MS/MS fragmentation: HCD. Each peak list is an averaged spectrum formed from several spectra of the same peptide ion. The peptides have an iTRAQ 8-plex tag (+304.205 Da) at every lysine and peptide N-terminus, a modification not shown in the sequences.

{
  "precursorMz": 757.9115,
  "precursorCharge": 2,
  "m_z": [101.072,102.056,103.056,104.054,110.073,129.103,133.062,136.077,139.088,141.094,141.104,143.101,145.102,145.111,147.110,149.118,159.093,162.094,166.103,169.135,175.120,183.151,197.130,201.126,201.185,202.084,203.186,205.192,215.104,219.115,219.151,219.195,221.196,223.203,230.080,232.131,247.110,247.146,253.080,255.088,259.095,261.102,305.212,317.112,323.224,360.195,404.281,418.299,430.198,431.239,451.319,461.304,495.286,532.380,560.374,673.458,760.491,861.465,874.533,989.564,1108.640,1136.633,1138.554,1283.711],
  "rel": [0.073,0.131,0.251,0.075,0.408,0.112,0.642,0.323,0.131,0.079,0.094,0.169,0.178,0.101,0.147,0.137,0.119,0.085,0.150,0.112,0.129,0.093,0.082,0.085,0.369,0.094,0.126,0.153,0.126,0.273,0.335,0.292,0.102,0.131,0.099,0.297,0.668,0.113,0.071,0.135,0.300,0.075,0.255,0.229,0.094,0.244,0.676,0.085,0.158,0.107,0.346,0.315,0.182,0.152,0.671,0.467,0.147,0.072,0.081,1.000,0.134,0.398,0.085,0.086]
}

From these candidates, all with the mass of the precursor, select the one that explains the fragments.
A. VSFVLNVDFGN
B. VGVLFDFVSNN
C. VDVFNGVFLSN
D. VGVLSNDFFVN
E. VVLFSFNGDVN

D

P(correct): 99%
Identified fragments: 133.062 is y1; 232.131 is y2; 404.281 is b1; 461.304 is b2; 560.374 is b3; 673.458 is b4; 760.491 is b5; 874.533 is b6; 989.564 is b7; 1136.633 is b8; 1283.711 is b9; 215.104 is y2-NH3; 532.380 is a3; 1108.640 is a8; 317.112 is SND internal; 430.198 is LSND internal; 305.212 is cleaved tag